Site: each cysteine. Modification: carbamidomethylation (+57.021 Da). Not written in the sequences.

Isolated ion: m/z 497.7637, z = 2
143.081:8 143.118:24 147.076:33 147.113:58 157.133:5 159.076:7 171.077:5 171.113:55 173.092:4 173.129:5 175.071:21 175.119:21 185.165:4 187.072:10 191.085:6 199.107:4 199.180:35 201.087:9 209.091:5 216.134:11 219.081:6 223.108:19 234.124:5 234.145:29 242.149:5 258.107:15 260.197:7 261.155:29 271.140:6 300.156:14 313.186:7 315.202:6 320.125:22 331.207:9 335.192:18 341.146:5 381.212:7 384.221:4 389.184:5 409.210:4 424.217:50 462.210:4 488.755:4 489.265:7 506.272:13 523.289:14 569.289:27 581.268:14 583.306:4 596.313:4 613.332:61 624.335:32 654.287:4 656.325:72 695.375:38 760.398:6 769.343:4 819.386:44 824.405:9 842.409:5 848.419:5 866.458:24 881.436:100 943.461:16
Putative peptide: LGEATVYNK, high, 99%
Molecular formula: C44H71N11O15; Error: -0.3 ppm; Intensity explained: 40%; Protein match: Ribose-phosphate pyrophosphokinase N-terminal domain-containing protein (CELE_W04G3.5, Q23166); Location: 34-42
Fragment annotation:
143.081 8 n/a
143.118 24 a2
147.076 33 n/a
147.113 58 y1
157.133 5 n/a
159.076 7 n/a
171.077 5 n/a
171.113 55 b2
173.092 4 n/a
173.129 5 n/a
175.071 21 n/a
175.119 21 n/a
185.165 4 n/a
187.072 10 n/a
191.085 6 n/a
199.107 4 n/a
199.180 35 n/a
201.087 9 n/a
209.091 5 n/a
216.134 11 n/a
219.081 6 n/a
223.108 19 n/a
234.124 5 n/a
234.145 29 n/a
242.149 5 n/a
258.107 15 internal GEA
260.197 7 n/a
261.155 29 y2
271.140 6 n/a
300.156 14 b3
313.186 7 n/a
315.202 6 n/a
320.125 22 n/a
331.207 9 n/a
335.192 18 n/a
341.146 5 n/a
381.212 7 n/a
384.221 4 n/a
389.184 5 n/a
409.210 4 n/a
424.217 50 y3
462.210 4 n/a
488.755 4 parent-H2O 2+
489.265 7 n/a
506.272 13 n/a
523.289 14 y4
569.289 27 n/a
581.268 14 n/a
583.306 4 n/a
596.313 4 n/a
613.332 61 n/a
624.335 32 y5
654.287 4 n/a
656.325 72 n/a
695.375 38 y6
760.398 6 n/a
769.343 4 n/a
819.386 44 n/a
824.405 9 y7
842.409 5 n/a
848.419 5 b8
866.458 24 n/a
881.436 100 y8
943.461 16 n/a

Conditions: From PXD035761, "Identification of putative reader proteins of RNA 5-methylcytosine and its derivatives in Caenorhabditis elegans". In terms of species, the sample is from Caenorhabditis elegans. The digestion used trypsin. The mass spectrometer used for acquisition was Q Exactive. Peaks come from MaxQuant's processed lists, in which most multiply charged fragments are given as 1+.